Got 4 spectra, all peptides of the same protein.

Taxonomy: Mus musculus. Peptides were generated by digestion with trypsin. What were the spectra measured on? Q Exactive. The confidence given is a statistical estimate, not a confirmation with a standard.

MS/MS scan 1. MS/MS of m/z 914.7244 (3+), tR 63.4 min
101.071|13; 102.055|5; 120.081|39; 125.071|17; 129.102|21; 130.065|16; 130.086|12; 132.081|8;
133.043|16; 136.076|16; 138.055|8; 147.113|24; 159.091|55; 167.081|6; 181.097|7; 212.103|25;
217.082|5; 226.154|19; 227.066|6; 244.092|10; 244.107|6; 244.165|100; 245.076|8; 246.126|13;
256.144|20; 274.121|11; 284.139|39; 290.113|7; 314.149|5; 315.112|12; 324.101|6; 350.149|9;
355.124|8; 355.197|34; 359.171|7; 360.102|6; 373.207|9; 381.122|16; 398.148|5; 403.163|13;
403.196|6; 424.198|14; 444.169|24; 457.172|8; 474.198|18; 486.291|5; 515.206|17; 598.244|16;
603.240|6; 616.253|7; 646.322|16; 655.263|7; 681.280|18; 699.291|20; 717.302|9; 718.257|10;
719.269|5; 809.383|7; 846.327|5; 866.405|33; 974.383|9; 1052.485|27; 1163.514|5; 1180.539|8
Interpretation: PWC[Carbamidomethyl]ATTPNFDEDQQWGYC[Carbamidomethyl]LEPK (very strong)
Peak identities:
101.07 imm. Q
102.06 imm. E
120.08 imm. F
129.10 y1-H2O
130.09 y1-NH3
133.04 imm. C(cam)
136.08 imm. Y
147.11 y1
159.09 imm. W
212.10 internal PN
217.08 internal DE-CO
226.15 y2-H2O
227.07 internal DE-H2O
244.09 internal DQ
244.11 internal WG
244.17 y2
245.08 internal DE
246.13 internal C[Carbamidomethyl]L-CO
256.14 a2
274.12 internal C[Carbamidomethyl]L
284.14 b2
324.10 internal YC[Carbamidomethyl]
355.20 y3-H2O
359.17 internal PNF
360.10 internal DED
373.21 y3
381.12 internal GYC[Carbamidomethyl]
403.16 internal C[Carbamidomethyl]LE
444.17 b3
474.20 internal PNFD
486.29 y4
515.21 b4
598.24 b5-H2O
603.24 internal PNFDE
616.25 b5
646.32 y5
699.29 b6-H2O
717.30 b6
809.38 y6
866.41 y7
1052.49 y8
1163.51 y9-NH3
1180.54 y9

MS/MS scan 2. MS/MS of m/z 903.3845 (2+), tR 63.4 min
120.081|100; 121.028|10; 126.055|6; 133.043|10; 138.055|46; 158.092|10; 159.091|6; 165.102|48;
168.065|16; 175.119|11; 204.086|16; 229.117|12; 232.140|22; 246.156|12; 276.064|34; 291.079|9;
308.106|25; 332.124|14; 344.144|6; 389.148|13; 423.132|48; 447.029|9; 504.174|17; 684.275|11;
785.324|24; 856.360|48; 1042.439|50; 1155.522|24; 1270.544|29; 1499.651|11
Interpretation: FC[Carbamidomethyl]DLDLWATC[Carbamidomethyl]YEGR (very strong)
Peak identities:
120.08 imm. F
133.04 imm. C(cam)
158.09 y1-NH3
159.09 imm. W
175.12 y1
229.12 internal DL
232.14 y2
276.06 internal C[Carbamidomethyl]D
308.11 b2
344.14 internal DLD
389.15 internal C[Carbamidomethyl]DL
423.13 b3
504.17 internal C[Carbamidomethyl]DLD
684.28 y5
785.32 y6
856.36 y7
1042.44 y8
1155.52 y9
1270.54 y10

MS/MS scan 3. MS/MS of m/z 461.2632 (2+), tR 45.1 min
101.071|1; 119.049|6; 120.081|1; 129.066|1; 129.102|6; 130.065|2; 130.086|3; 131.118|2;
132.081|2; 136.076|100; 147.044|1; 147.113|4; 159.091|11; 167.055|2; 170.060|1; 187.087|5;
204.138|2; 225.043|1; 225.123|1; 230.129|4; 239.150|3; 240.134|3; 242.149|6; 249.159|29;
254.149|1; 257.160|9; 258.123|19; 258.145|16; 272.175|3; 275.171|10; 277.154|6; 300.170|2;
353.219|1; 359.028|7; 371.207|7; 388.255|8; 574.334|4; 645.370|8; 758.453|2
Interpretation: YLAWIQK (very strong)
Peak identities:
101.07 imm. Q
129.10 y1-H2O
130.09 y1-NH3
136.08 imm. Y
147.11 y1
159.09 imm. W
230.13 internal AW-CO
242.15 internal IQ
249.16 a2
257.16 y2-H2O
258.12 internal AW
258.15 y2-NH3
272.18 internal WI-CO
275.17 y2
277.15 b2
300.17 internal WI
371.21 internal LAW
388.26 y3
574.33 y4
645.37 y5
758.45 y6

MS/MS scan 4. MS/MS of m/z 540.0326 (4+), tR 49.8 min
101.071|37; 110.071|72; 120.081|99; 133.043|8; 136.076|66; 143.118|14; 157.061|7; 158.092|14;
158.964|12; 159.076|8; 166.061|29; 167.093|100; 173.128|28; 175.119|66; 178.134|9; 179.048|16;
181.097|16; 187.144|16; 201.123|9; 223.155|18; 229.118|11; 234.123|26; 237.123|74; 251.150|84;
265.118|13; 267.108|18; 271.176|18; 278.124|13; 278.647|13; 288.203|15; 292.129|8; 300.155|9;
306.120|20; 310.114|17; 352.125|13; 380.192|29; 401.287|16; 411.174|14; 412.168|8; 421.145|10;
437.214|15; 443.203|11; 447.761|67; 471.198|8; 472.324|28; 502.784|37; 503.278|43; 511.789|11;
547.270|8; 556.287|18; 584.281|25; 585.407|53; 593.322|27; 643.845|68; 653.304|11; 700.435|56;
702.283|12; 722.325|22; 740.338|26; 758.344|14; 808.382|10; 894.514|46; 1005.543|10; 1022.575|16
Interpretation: LHEGFSSITYQH[Carbamidomethyl]DLALLR (strong)
Peak identities:
101.07 imm. Q
110.07 imm. H
120.08 imm. F
136.08 imm. Y
158.09 y1-NH3
173.13 internal SI-CO
175.12 y1
201.12 internal SI
223.16 a2
229.12 internal DL
237.12 internal TY-CO
251.15 b2
265.12 internal TY
267.11 internal HE
271.18 y2-NH3
288.20 y2
292.13 internal YQ
300.16 internal DLA
310.11 internal H[Carbamidomethyl]D
380.19 b3
401.29 y3
437.21 b4
447.76 y7 2+
471.20 internal HEGF
472.32 y4
502.78 y8-H2O 2+
503.28 y8-NH3 2+
511.79 y8 2+
556.29 a5
584.28 b5
585.41 y5
593.32 y9 2+
643.85 y10 2+
653.30 b6-H2O
700.44 y6
740.34 b7-H2O
758.34 b7
894.51 y7
1005.54 y8-NH3
1022.58 y8

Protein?
Coagulation factor XII (F12, Q80YC5).

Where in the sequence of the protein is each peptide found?
PWCATTPNFDEDQQWGYCLEPK (71-92), FCDLDLWATCYEGR (208-221), LHEGFSSITYQHDLALLR (431-448), YLAWIQK (587-593).

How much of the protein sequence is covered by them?
10% (61 of 597 residues).